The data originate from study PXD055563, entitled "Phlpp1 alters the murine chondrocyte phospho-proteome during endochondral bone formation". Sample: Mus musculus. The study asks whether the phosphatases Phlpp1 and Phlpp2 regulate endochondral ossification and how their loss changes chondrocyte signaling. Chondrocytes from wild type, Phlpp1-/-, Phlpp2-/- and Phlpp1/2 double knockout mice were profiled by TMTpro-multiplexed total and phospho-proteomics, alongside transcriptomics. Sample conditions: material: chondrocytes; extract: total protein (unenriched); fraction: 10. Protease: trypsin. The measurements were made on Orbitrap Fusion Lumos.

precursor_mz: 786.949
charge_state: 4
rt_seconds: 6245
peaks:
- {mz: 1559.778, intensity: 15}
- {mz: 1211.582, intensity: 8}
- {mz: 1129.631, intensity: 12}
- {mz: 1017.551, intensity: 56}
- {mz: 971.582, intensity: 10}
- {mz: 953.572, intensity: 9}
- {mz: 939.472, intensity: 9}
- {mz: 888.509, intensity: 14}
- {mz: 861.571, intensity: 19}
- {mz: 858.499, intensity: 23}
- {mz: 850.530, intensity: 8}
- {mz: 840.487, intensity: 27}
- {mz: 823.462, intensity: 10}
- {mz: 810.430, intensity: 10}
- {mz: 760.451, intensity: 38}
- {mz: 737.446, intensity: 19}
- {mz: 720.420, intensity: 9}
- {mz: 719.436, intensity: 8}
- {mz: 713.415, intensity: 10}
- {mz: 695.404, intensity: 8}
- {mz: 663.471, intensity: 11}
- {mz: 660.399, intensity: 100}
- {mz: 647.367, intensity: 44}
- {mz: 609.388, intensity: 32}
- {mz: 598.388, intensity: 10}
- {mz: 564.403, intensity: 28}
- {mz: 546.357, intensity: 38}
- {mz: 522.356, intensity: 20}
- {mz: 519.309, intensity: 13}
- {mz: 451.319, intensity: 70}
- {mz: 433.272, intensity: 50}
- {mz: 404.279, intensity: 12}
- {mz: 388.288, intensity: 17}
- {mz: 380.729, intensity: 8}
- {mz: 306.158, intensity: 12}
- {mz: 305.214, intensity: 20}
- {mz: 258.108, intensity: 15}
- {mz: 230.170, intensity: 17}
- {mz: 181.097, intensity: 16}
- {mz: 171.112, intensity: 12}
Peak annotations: internal LG = 171.112, internal QE = 258.108, tag ion = 305.214, b1 = 433.272, y1 = 451.319, y2 = 522.356, b2 = 546.357, y3 = 609.388, b3 = 660.399, internal DFK[+304.2071] = 695.404, y4-H2O = 719.436, y4-NH3 = 720.420, y4 = 737.446, internal DFK[+304.2071]D = 810.430, b5-H2O = 840.487, y5 = 850.530, b5 = 858.499, b6-H2O = 953.572, b6 = 971.582
First choice: [+304.2071]-QINPTLGSQEDFK[+304.2071]DLLQSAK[+304.2071]
Probability: 0.99
Could also be: none
Formula: C121[13C]21H233N29[15N]6O43
Matched intensity: 56%
Bond coverage: 10 of 19
From protein: Amino acid transporter heavy chain SLC3A2 (Slc3a2, P10852)
Taxon: Mus musculus
Order taken from the database: P4-T5, G7-L15